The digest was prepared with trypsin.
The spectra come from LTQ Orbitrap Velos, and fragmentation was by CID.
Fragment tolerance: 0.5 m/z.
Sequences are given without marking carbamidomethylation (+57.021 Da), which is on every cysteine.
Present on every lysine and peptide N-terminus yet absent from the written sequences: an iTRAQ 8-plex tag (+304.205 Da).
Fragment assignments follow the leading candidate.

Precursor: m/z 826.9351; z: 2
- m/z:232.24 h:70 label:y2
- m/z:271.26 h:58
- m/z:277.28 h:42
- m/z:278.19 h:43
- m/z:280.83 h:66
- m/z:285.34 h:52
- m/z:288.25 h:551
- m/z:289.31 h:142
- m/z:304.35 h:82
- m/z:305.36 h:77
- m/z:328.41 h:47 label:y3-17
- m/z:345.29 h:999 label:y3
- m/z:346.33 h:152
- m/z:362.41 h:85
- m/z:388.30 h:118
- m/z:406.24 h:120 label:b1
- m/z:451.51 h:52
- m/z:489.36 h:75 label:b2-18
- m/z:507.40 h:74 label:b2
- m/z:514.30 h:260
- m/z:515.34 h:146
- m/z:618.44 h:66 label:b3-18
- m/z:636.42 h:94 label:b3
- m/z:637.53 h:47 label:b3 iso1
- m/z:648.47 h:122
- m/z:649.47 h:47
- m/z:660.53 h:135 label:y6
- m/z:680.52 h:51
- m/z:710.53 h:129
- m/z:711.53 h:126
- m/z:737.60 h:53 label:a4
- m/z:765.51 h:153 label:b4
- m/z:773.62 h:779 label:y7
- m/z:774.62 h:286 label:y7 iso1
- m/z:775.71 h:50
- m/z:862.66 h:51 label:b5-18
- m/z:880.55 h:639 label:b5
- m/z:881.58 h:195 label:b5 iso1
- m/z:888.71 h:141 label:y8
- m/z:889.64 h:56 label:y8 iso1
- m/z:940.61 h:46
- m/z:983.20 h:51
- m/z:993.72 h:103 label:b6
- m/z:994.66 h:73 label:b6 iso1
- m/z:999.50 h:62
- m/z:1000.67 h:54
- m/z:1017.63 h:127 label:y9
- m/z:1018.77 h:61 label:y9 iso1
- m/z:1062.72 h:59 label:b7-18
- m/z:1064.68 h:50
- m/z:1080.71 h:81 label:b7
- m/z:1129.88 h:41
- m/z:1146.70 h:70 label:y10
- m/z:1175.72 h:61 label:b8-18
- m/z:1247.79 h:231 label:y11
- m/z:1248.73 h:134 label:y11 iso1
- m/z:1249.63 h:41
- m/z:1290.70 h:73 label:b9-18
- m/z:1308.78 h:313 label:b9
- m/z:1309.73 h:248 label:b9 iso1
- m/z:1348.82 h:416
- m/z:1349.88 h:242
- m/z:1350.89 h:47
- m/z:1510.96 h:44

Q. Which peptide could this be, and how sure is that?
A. TTEEDLSIDIGR
Match probability: 99%

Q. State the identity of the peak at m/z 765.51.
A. The ion b4 accounts for m/z 765.51: the first 4 residues (TTEE), charge 1+.

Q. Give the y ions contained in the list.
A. y2, y3, y6, y7, y8, y9, y10 and y11.